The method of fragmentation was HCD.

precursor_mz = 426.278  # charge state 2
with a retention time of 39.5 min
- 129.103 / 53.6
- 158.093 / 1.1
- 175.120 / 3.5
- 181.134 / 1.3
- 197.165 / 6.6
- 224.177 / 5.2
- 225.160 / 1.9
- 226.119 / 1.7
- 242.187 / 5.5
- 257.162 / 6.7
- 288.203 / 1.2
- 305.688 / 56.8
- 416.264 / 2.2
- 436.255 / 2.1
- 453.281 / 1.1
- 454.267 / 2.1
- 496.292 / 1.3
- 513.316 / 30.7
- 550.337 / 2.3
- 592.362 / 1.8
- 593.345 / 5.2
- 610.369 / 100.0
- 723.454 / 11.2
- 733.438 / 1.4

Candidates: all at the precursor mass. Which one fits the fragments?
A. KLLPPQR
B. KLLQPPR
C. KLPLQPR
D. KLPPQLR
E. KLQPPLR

Candidate D. Ion types: b and y; matched: 5 for A, 5 for B, 7 for C, 9 for D and 6 for E.

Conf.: almost certain
Identified fragments: 158.093 is y(1)-NH3+; 175.120 is y(1)+; 224.177 is b(2)-H2O+; 225.160 is b(2)-NH3+; 226.119 is PQ internal; 242.187 is b(2)+; 257.162 is y(4)++; 288.203 is y(2)+; 305.688 is y(5)++; 416.264 is y(3)+; 436.255 is LPPQ internal; 496.292 is y(4)-NH3+; 513.316 is y(4)+; 593.345 is y(5)-NH3+; 610.369 is y(5)+; 723.454 is y(6)+